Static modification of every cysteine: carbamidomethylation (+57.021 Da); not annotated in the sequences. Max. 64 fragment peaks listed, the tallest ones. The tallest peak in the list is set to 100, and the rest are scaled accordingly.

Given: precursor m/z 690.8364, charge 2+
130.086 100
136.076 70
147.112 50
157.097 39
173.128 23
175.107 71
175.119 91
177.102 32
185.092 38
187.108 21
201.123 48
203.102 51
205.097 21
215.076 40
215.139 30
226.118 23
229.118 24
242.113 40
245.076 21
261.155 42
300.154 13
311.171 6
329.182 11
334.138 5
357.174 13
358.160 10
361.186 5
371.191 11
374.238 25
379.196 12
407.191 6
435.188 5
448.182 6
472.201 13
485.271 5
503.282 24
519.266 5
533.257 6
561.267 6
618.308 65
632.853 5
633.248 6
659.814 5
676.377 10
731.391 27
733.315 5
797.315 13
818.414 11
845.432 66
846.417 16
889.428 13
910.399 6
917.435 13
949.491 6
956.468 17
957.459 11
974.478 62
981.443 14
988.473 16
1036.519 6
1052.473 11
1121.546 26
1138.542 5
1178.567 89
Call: TTGFENIDELNK, probability 99%
PTMs: none | Molecular formula: C59H93N15O23 | Mass error: +1.0 ppm | Backbone bonds with an ion: 10 of 11 | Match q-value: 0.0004 | Observed mass: 1379.658 Da | Residues the ladder does not order: none
Explained peaks:
y1-NH3 130.086
y1 147.112
a2 175.107
GF-CO internal 177.102
b2-H2O 185.092
ID-CO internal 201.123
b2 203.102
GF internal 205.097
ID internal 229.118
b3-H2O 242.113
DE internal 245.076
y2 261.155
GFE internal 334.138
ENI internal 357.174
IDE internal 358.160
y3 374.238
a4 379.196
b4 407.191
TGFE internal 435.188
GFEN internal 448.182
ENID internal 472.201
y4-H2O 485.271
y4 503.282
y5 618.308
b6-NH3 633.248
y6 731.391
y7 845.432
y8-H2O 956.468
y8-NH3 957.459
y8 974.478
y9 1121.546
y10 1178.567

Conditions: The proteins had been digested by trypsin. Tandem mass spectra were obtained on Q Exactive.